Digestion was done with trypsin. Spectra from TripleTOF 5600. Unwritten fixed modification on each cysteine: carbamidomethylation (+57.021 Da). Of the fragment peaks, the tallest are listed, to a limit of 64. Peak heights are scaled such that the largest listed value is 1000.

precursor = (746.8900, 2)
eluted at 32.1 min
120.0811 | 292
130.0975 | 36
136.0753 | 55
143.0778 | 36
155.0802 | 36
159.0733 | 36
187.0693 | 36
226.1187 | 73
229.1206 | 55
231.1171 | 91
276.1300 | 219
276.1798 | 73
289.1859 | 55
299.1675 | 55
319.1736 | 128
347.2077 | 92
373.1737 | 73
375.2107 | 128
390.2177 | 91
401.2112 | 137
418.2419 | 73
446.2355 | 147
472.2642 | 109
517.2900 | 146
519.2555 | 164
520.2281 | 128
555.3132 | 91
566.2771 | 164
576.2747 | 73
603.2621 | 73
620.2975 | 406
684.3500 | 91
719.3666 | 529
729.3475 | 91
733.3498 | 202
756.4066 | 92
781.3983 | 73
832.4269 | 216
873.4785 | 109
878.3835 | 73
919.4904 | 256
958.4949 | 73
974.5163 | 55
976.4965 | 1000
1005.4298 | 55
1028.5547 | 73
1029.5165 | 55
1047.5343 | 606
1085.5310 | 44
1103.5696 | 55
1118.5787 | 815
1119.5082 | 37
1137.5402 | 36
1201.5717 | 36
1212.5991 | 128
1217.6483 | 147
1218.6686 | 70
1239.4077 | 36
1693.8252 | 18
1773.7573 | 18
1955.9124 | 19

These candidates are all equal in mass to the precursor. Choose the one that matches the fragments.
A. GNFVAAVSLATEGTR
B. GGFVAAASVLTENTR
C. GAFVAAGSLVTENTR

The answer is C, GAFVAAGSLVTENTR.

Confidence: 0.99
Matched peaks:
120.0811: Imm-F
276.1300: b3
299.1675: internal VAAG
418.2419: a5
446.2355: b5
519.2555: y4
603.2621: y5-NH3
620.2975: y5
719.3666: y6
756.4066: b9-H2O
873.4785: b10
919.4904: y8
958.4949: y9-H2O
974.5163: b11
976.4965: y9
1029.5165: y10-H2O
1047.5343: y10
1103.5696: b12
1118.5787: y11
1217.6483: y12